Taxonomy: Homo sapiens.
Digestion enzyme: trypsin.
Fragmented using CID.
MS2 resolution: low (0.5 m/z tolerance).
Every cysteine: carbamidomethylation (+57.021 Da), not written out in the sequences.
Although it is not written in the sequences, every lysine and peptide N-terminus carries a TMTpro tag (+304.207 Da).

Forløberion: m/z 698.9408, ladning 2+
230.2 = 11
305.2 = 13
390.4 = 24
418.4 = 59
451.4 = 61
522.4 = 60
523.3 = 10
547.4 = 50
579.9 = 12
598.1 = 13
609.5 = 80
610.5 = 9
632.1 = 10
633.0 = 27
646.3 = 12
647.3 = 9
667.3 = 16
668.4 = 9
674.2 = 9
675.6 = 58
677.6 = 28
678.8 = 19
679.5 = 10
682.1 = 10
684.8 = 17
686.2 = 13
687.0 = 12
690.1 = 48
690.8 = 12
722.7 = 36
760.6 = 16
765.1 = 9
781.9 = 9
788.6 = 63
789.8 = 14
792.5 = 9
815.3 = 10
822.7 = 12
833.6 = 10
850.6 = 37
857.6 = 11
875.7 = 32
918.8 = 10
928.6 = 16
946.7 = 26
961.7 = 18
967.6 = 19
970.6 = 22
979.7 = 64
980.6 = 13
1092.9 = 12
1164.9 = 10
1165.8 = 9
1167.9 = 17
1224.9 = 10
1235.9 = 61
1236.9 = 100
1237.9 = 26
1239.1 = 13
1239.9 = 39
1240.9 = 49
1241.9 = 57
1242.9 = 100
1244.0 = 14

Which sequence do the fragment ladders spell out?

The neutral mass calculated from the precursor m/z 698.9408 and charge 2+ is 1395.867 Da.

y ladder (C-terminus first), start = water + proton (19.018):
y1 451.4: +432.4 = K(+304.21)
y2 522.4: +71.0 = A
y3 609.5: +87.1 = S
y4 722.7: +113.2 = L/I
y5 850.6: +127.9 = Q
y6 979.7: +129.1 = E
From the final y ion to the full peptide (MH+): 417.2 = L/I with the terminal +304.21

From a start of one proton (1.007), the b ions read from the N-terminal end:
b1 418.4: +417.4 = L/I with the terminal +304.21
b2 547.4: +129.0 = E
b3 675.6: +128.2 = Q
b4 788.6: +113.0 = L/I
b5 875.7: +87.1 = S
b6 946.7: +71.0 = A
Last b ion to whole peptide (MH+, less water): 432.2 = K(+304.21)

The matched peptide reads LEQLSAK and has a calculated mass of 1395.858 Da. The mass differences alone cannot distinguish L from I.

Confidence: 0.99
Fragment assignments: 390.4 [a1] | 418.4 [b1] | 451.4 [y1] | 522.4 [y2] | 523.3 [y2 13C] | 547.4 [b2] | 609.5 [y3] | 610.5 [y3 13C] | 675.6 [b3] | 690.1 [parent-H2O²⁺] | 722.7 [y4] | 760.6 [a4] | 788.6 [b4] | 833.6 [y5-NH3] | 850.6 [y5] | 857.6 [b5-H2O] | 875.7 [b5] | 928.6 [b6-H2O] | 946.7 [b6] | 961.7 [y6-H2O] | 979.7 [y6] | 980.6 [y6 13C]